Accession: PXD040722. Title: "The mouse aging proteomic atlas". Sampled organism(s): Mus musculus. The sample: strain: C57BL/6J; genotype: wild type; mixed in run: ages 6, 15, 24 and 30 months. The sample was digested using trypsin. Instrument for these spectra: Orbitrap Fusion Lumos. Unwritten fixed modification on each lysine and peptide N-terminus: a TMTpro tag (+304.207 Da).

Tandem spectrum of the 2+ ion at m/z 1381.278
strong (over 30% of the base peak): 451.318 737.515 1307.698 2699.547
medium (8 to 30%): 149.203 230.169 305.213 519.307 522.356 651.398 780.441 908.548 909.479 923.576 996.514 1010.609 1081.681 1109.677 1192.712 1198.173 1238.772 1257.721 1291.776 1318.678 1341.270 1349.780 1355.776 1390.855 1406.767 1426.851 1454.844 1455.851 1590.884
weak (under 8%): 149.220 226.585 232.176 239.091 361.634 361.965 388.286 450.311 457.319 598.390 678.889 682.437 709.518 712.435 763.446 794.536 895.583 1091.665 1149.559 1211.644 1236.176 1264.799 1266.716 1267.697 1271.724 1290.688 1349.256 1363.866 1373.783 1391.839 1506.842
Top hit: KGESVM(+15.99)VVPTLSEEEAK (confidence 99%)
Modified residues: oxidation on M6
Calculated monoisotopic mass: 2760.5401 Da
Intensity explained: 56%
Backbone bonds with an ion: 13 of 16
From protein: Peroxiredoxin-6 (Prdx6, O08709)
Precursor neutral mass: 2760.541 Da
Order taken from the database: M6-V7, P9-L11
Ion assignments: y9+ = 1307.698; y1+ = 451.318; b1+ = 737.515; y2+ = 522.356; b8-CH4SO+ = 1390.855; b8+ 13C = 1455.851; y3+ = 651.398; a5+ = 1081.681; a8+ = 1426.851; tag ion = 305.213; b3+ = 923.576; b8+ = 1454.844; b5+ = 1109.677; b6-CH4SO+ = 1192.712; y6+ = 996.514; y4+ = 780.441; b4+ = 1010.609; b7-CH4SO+ = 1291.776; b7+ = 1355.776; y5+ = 909.479; y10+ = 1406.767; b2+ = 794.536; a3+ = 895.583; b5-H2O+ = 1091.665; a1+ = 709.518